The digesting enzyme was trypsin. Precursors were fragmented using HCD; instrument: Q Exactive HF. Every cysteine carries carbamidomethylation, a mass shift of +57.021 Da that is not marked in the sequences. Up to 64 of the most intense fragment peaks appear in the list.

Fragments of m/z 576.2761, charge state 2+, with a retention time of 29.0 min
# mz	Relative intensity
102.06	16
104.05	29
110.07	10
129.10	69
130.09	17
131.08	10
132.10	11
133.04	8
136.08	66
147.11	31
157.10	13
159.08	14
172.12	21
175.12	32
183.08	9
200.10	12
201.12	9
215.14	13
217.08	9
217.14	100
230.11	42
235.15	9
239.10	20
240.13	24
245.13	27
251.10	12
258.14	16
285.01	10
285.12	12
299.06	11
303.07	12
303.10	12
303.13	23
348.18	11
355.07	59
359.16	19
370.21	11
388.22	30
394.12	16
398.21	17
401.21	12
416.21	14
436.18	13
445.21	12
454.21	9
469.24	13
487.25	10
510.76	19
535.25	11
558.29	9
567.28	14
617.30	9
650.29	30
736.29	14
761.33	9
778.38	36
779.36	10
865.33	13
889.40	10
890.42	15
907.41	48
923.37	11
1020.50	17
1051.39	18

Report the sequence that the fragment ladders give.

With a charge of 2+, the precursor at m/z 576.2761 amounts to 1150.538 Da as a neutral molecule.

We read the y series from the C-terminus, starting from water plus a proton (19.018):
y1 147.11: +128.09 = K
y3 436.18: +289.07 = possibly C(+57.02) + E
y4 535.25: +99.07 = V
y5 650.29: +115.04 = D
y6 778.38: +128.09 = K
y7 907.41: +129.03 = E
y8 1020.50: +113.09 = L/I
Delta (MH+ - last y): 131.04 = M

Reading the b ions from the N-terminus, with a proton (1.007) as the start:
b2 245.13: +244.12 = possibly F + P, or L/I + M
b ion 617.30: +372.17 = a gap consistent with W + W

Partial sequence: MLEKDV{289.07}K. Any L could be I.

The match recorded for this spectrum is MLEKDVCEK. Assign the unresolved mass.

289.07 = C[Carbamidomethyl]E (calculated 289.073)
The peptide's calculated mass is 1150.536 Da.

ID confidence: very high
Peak identities:
102.06: immonium E
104.05: immonium M
129.10: y1-H2O
130.09: y1-NH3
133.04: immonium C(cam)
147.11: y1
217.14: a2
245.13: b2
258.14: y2-H2O
436.18: y3
445.21: y7-H2O++
454.21: y7++
510.76: y8++
535.25: y4
567.28: parent-H2O++
617.30: b5
650.29: y5
778.38: y6
889.40: y7-H2O
907.41: y7
1020.50: y8